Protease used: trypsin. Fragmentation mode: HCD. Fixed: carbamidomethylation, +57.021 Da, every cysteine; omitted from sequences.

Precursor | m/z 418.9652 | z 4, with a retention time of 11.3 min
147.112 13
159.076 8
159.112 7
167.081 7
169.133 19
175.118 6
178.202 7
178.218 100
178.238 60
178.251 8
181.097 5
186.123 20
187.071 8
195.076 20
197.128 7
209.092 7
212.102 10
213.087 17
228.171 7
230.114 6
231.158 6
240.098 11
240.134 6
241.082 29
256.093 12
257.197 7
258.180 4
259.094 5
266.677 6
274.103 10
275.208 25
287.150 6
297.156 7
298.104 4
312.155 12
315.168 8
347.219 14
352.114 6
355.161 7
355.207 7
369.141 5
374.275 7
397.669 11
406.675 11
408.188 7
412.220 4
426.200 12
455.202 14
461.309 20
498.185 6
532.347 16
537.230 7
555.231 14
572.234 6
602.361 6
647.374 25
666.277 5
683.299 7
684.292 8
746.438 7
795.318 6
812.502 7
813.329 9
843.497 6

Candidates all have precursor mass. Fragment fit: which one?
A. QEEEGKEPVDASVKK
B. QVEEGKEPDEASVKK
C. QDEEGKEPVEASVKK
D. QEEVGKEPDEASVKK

A, that is, QEEEGKEPVDASVKK. Counting the matched b and y ions gives 10 for A, 7 for B, 7 for C and 7 for D.

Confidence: 99%
Peak identities:
  241.082 b_2-NH3
  275.208 y_2
  647.374 y_6
  461.309 y_4
  532.347 y_5
  455.202 b_8-H2O++
  147.112 y_1
  256.093 internal DAS-H2O
  312.155 internal PVD
  406.675 b_7-H2O++
  240.098 b_2-H2O
  274.103 internal DAS
  813.329 b_7-NH3
  315.168 internal EGK
  684.292 b_6-NH3
  257.197 y_2-H2O
  746.438 y_7
  374.275 y_3
  297.156 internal EGK-H2O
  683.299 b_6-H2O
  266.677 y_5++
  498.185 b_4-H2O
  231.158 y_4++
  843.497 y_8
  230.114 a_2
  369.141 b_3-H2O
  412.220 internal GKEP
  258.180 y_2-NH3